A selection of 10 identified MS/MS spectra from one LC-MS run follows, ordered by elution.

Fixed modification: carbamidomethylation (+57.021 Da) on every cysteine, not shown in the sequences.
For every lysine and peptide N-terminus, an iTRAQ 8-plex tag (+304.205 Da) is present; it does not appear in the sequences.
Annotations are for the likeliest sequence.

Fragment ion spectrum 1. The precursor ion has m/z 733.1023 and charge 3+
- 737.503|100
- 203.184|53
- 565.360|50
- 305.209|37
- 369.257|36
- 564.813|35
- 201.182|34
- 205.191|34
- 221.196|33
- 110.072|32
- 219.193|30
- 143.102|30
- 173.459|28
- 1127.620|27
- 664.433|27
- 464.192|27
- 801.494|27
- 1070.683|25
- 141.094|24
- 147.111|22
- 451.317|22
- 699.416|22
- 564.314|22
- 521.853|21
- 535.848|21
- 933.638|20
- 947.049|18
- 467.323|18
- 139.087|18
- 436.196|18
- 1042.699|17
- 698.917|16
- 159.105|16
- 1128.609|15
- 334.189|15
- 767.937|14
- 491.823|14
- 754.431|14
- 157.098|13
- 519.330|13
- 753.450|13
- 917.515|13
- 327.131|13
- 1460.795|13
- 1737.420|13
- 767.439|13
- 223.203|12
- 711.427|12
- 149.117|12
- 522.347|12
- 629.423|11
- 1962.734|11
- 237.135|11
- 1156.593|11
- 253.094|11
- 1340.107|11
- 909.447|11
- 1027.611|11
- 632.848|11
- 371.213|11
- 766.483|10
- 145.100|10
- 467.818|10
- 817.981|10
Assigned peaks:
110.072 immonium H
327.131 internal-PND
334.189 internal-PVH
369.257 b1^2
451.317 y1
464.192 internal-HPND
467.323 b3^2
535.848 b4^2
564.314 y7^2
565.360 y2
632.848 y8^2
664.433 y3
698.917 b7^2
699.416 b7^2 M+1
737.503 b1
767.439 b8^2
767.937 b8^2 M+1
801.494 y4
933.638 b3
1042.699 a4
1070.683 b4
1127.620 y7
1460.795 y10
Plausible peptides:
1. KPVHPNDHVNK: 99%
Calculated monoisotopic mass: 2196.2895 Da
Bond coverage: 7 of 10
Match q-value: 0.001
Neutral mass: 2196.285 Da

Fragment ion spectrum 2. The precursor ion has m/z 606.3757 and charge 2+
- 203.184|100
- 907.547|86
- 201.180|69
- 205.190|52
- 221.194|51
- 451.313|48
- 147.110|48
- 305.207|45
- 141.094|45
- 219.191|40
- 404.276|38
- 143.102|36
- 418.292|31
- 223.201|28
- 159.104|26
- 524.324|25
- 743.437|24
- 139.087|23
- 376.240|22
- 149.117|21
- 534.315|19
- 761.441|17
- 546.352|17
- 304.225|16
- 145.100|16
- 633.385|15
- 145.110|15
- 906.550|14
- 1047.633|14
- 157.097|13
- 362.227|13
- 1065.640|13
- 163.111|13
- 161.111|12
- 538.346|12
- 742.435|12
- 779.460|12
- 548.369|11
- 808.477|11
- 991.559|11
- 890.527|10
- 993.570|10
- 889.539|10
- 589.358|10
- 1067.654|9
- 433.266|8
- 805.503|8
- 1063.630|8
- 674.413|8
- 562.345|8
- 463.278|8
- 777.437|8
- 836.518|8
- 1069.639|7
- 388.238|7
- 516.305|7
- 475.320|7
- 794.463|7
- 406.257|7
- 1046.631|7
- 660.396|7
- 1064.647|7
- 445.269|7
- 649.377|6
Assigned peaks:
418.292 b1
451.313 y1
475.320 b2
538.346 y2
546.352 b3
649.377 y4-NH3
674.413 b5
743.437 b6-H2O
761.441 b6
777.437 y6-NH3
794.463 y6
Plausible peptides:
1. IGAGASK: 90%
Calculated monoisotopic mass: 1210.7495 Da
Bond coverage: 5 of 6
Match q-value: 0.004
Neutral mass: 1210.737 Da

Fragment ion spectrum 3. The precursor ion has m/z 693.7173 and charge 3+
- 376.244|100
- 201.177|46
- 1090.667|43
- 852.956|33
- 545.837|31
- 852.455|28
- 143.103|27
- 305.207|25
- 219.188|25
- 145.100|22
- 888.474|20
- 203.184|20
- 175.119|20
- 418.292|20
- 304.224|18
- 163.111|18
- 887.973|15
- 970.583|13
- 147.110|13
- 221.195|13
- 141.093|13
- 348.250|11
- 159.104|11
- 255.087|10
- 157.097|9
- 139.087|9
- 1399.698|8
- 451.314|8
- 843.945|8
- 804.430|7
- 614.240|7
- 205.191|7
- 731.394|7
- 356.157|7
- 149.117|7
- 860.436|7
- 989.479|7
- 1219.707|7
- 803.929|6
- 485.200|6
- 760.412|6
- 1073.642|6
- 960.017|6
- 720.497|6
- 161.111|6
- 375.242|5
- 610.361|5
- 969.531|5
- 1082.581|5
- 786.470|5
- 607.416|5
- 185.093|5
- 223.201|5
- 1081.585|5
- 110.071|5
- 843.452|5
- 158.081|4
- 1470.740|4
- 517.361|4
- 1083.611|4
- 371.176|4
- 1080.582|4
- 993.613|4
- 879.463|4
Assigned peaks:
175.119 y1
348.250 a1
356.157 internal-PSGN
376.244 b1
485.200 internal-PSGNE
545.837 y6^2
607.416 y2
610.361 y7^2
614.240 internal-PSGNEE
720.497 y3
731.394 b5
760.412 y10^2
803.929 y11^2
804.430 y11^2 M+1
843.452 y12-H2O^2
843.945 y12-NH3^2
852.455 y12^2
852.956 y12^2 M+1
860.436 b6
989.479 b7
993.613 y5
1073.642 y6-NH3
1090.667 y6
1219.707 y7
Plausible peptides:
1. APSGNEEPCLLKR: 99%
Calculated monoisotopic mass: 2078.1404 Da
Bond coverage: 10 of 12
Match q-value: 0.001
Neutral mass: 2078.130 Da

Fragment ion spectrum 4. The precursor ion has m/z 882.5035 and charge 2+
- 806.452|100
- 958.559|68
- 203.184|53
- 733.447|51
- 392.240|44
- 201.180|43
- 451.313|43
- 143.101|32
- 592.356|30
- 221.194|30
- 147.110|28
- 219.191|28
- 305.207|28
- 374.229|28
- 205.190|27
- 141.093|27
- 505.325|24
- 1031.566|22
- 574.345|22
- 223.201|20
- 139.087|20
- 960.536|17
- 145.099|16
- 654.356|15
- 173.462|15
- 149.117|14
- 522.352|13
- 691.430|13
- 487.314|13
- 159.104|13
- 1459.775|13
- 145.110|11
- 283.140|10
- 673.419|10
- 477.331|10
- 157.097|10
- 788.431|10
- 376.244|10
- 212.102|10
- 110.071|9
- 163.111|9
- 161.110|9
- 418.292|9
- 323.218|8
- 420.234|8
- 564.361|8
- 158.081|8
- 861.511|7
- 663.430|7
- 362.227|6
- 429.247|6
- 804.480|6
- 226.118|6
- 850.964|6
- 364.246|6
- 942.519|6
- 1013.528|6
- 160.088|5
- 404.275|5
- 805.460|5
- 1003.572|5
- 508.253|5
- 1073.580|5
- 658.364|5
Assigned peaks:
212.102 internal-PN
226.118 internal-PGA
283.140 internal-APN
364.246 a1
392.240 b1
451.313 y1
477.331 a2
487.314 b2-H2O
505.325 b2
522.352 y2
564.361 a3
574.345 b3-H2O
592.356 b3
663.430 a4
673.419 b4-H2O
691.430 b4
733.447 y4
788.431 b5-H2O
804.480 y5
806.452 b5
861.511 y6
942.519 b7-H2O
958.559 y7
960.536 b7
1003.572 a8
1031.566 b8
1073.580 y8
Plausible peptides:
1. SLSVDPGAPNAK: 99%
Calculated monoisotopic mass: 1763.0039 Da
Bond coverage: 10 of 11
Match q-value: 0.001
Neutral mass: 1762.992 Da

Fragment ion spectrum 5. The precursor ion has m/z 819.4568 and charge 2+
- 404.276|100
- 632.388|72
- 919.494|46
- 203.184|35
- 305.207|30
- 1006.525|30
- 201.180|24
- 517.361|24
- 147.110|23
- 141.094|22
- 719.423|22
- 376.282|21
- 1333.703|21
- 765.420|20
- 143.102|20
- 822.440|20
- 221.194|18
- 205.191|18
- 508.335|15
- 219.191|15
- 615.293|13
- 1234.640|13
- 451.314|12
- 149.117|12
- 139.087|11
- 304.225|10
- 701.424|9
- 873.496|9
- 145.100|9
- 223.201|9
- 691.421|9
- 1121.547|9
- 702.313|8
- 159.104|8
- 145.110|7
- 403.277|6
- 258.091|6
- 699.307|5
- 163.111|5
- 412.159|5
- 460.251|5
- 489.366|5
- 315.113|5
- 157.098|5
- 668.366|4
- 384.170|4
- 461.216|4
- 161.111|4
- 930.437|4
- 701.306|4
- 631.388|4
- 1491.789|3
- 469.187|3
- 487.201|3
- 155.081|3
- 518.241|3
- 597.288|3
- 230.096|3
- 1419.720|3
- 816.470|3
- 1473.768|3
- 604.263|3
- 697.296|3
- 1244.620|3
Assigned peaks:
155.081 internal-PG
230.096 internal-PC-CO
258.091 internal-PC
315.113 internal-GPC
376.282 a1
404.276 b1
412.159 internal-PGPC
451.314 y1
460.251 y6^2
469.187 internal-PGPCG
489.366 a2
508.335 y2
517.361 b2
632.388 b3
668.366 y3
691.421 a4
719.423 b4
765.420 y4
816.470 b5
822.440 y5
873.496 b6
919.494 y6
1006.525 y7
1121.547 y8
1234.640 y9
Plausible peptides:
1. VLDSPGPCGK: 99%
Calculated monoisotopic mass: 1636.9068 Da
Bond coverage: 9 of 9
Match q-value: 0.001
Neutral mass: 1636.899 Da

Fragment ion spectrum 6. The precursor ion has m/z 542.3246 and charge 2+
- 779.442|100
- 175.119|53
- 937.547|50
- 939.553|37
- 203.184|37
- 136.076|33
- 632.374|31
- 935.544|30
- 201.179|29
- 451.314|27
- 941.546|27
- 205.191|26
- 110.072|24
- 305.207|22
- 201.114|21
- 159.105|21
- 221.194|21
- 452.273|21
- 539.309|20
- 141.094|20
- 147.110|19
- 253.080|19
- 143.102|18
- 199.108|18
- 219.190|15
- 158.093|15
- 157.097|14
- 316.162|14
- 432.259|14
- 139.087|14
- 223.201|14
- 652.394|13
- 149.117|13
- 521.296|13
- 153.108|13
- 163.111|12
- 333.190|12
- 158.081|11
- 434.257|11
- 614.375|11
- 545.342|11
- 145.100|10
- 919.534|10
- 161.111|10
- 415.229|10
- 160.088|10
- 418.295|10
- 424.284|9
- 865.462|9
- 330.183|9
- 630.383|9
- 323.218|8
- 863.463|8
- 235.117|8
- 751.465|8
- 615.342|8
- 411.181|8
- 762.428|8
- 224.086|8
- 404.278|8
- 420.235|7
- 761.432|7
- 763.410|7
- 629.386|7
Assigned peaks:
158.093 y1-NH3
175.119 y1
316.162 y3-NH3
333.190 y3
415.229 y4-NH3
424.284 a1
432.259 y4
452.273 b1
521.296 b2-H2O
539.309 b2
545.342 y5
615.342 y6-NH3
632.374 y6
652.394 b3
751.465 b4
Plausible peptides:
1. FSIVGTR: 95%
Calculated monoisotopic mass: 1082.6391 Da
Bond coverage: 5 of 6
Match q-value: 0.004
Neutral mass: 1082.635 Da

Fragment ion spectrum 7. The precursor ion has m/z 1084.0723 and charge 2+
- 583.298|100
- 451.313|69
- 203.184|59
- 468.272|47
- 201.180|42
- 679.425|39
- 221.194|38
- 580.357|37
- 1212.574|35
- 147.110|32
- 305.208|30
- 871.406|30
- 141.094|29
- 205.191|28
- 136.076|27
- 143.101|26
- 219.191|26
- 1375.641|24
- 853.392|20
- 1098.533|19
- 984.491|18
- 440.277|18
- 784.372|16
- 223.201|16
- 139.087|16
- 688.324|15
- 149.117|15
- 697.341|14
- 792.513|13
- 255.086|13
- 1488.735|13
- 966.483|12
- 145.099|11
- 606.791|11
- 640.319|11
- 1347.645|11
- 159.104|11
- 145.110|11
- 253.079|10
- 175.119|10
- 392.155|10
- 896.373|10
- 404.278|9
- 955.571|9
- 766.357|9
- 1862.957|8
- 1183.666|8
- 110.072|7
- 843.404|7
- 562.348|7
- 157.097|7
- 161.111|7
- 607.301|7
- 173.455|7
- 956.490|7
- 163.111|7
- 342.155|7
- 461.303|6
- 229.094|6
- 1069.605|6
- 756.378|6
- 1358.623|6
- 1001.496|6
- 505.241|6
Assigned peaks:
136.076 immonium Y
229.094 internal-NN
392.155 internal-NNY
440.277 a1
451.313 y1
468.272 b1
505.241 internal-INNY
562.348 y2-H2O
580.357 y2
583.298 b2
640.319 b3
679.425 y3
697.341 b4
756.378 a5
766.357 b5-H2O
784.372 b5
792.513 y4
853.392 b6-H2O
871.406 b6
955.571 y5
956.490 a7
966.483 b7-H2O
984.491 b7
1069.605 y6
1098.533 b8
1183.666 y7
1212.574 b9
1347.645 a10
1358.623 b10-NH3
1375.641 b10
1488.735 b11
Plausible peptides:
1. YDGGSSINNYIVEK: 99%
Calculated monoisotopic mass: 2166.1418 Da
Bond coverage: 13 of 13
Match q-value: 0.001
Neutral mass: 2166.130 Da

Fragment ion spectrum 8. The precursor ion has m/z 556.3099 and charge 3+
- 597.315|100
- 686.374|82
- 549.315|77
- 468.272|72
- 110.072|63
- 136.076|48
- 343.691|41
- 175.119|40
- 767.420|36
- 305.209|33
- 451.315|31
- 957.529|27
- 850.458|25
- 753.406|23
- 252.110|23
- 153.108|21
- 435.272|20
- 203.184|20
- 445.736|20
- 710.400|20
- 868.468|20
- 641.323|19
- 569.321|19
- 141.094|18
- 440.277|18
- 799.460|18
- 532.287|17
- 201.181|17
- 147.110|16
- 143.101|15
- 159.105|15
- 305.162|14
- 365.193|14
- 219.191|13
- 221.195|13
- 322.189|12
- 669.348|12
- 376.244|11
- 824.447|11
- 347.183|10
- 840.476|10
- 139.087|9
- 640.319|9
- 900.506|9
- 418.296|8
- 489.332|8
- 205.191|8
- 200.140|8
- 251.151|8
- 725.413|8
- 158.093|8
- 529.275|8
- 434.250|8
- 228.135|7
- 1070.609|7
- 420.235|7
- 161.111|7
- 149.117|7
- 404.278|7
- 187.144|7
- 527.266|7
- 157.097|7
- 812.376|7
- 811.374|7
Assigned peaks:
110.072 immonium H
136.076 immonium Y
158.093 y1-NH3
175.119 y1
200.140 internal-NL-CO
228.135 internal-NL
251.151 internal-IH
252.110 internal-HN
305.162 y2-NH3
322.189 y2
343.691 y5^2
365.193 internal-IHN
435.272 y3
440.277 a1
468.272 b1
532.287 y4-NH3
549.315 y4
569.321 a2
597.315 b2
669.348 y5-NH3
686.374 y5
710.400 b3
767.420 b4
799.460 y6
840.476 a5
850.458 b5-H2O
868.468 b5
900.506 y7
957.529 y8
1070.609 y9
Plausible peptides:
1. YELGTIHNLFR: 99%
Calculated monoisotopic mass: 1665.9145 Da
Bond coverage: 10 of 10
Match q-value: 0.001
Neutral mass: 1665.908 Da

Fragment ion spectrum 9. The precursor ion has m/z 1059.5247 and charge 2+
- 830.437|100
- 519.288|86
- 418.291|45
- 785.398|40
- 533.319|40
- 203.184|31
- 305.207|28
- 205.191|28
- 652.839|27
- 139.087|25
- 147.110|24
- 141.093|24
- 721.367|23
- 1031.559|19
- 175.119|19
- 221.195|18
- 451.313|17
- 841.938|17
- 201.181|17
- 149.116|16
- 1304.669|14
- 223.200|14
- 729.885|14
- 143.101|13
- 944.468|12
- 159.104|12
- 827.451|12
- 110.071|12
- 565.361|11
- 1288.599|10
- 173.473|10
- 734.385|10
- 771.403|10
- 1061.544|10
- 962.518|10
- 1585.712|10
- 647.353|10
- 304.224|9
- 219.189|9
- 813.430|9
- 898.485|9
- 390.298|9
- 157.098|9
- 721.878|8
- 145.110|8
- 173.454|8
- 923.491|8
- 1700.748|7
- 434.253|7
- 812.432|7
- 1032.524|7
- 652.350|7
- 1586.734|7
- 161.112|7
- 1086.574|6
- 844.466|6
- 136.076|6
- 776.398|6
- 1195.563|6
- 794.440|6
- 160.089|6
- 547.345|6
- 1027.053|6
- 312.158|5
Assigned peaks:
136.076 immonium Y
175.119 y1
312.158 internal-DPV
390.298 a1
418.291 b1
519.288 y5
533.319 b2
794.440 b4
812.432 y8-H2O
830.437 y8
923.491 b5
1195.563 y11
1288.599 b8
1585.712 y14
1700.748 y15
Plausible peptides:
1. IDNFEYSDPVDGSISR: 90%
Calculated monoisotopic mass: 2117.0220 Da
Bond coverage: 7 of 15
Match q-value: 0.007
Neutral mass: 2117.035 Da

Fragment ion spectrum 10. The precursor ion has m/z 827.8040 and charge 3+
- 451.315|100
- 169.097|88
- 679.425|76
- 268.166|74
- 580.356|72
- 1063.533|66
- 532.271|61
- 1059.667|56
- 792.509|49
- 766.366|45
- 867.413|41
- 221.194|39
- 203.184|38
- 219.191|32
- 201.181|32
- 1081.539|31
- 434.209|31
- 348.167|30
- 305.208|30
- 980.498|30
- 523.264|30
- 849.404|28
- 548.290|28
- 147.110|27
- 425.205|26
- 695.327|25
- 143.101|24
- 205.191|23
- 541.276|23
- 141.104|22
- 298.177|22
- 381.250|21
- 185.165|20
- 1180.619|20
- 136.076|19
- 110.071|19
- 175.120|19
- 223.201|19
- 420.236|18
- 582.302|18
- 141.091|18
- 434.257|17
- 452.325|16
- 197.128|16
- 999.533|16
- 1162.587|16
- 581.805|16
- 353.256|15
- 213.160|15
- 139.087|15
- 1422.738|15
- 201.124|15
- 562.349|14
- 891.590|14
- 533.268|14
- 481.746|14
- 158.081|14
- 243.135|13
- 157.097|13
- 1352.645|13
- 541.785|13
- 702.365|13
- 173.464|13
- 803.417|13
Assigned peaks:
169.097 internal-PA
185.165 internal-VL-CO
201.124 internal-TV
213.160 internal-VL
243.135 internal-LE
268.166 internal-PAV
305.208 tag ion
381.250 internal-PAVI
434.257 b1
451.315 y1
548.290 b2
562.349 y2-H2O
580.356 y2
679.425 y3
695.327 b3
702.365 b4-CH4SO
766.366 b4
792.509 y4
803.417 b5-CH4SO
849.404 b5-H2O
867.413 b5
980.498 b6
1059.667 y7
1063.533 b7-H2O
1081.539 b7
1162.587 b8-H2O
1180.619 b8
1422.738 b10
Plausible peptides:
1. ENM(ox)ATLTVLEPAVIVEK: 99%
Calculated monoisotopic mass: 2480.4021 Da
Bond coverage: 13 of 16
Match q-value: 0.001
Neutral mass: 2480.390 Da

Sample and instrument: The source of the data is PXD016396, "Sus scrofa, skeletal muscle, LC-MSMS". Sample: Sus scrofa domesticus. The sample: run type: fraction series; strain: Duroc x Landrace x Large White crossbred; material: longissimus dorsi skeletal muscle; multiplexed diets: control (1.31% lysine), lysine deficiency (0.83% lysine), lysine rescue, pooled reference; fraction: 12. The protease here was trypsin. Fragmentation was carried out by HCD, with Orbitrap Fusion as the instrument.